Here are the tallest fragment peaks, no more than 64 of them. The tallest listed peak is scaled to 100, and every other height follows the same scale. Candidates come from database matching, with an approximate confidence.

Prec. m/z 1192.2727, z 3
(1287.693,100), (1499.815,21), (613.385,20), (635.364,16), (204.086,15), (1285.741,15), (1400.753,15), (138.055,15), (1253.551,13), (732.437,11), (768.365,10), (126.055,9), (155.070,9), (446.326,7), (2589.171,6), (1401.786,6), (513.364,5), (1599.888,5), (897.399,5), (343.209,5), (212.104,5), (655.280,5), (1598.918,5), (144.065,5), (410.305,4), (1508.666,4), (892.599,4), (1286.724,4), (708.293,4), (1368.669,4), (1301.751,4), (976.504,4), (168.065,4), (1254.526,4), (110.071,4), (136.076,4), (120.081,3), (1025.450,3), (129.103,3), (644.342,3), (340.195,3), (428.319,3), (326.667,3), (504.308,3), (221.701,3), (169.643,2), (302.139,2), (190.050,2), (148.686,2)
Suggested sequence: HLDSAMLEQNNPSATGPNVVVLPTIEDLYLPAR
Confidence: good
Chemical formula: C157H252N42O51S | Monoisotopic mass: 3573.8137 Da | Explained intensity: 52% | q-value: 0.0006 | Protein: 28S ribosomal protein S36, mitochondrial (LOC725980, A0A7M7LKM9) | Taxon: Apis mellifera | Observed mass: 3573.796 Da | Order not shown by the fragments: H1-M6, P12-A14, T15-V19, P23-I25, E26-D27, L28-L30, P31-R33
Fragment assignments: 110.071 = imm(H) | 136.076 = imm(Y) | 343.209 = y3 | 644.342 = y11(2+) | 655.280 = b6 | 732.437 = y6 | 768.365 = b7 | 897.399 = b8 | 976.504 = y8 | 1025.450 = b9 | 1253.551 = b11 | 1287.693 = y11 | 1400.753 = y12 | 1499.815 = y13 | 1508.666 = b14 | 1598.918 = y14

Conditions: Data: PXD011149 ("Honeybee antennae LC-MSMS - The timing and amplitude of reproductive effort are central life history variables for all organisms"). The biological material was derived from Apis mellifera. The digest was prepared with trypsin. The measurements were made on Q Exactive.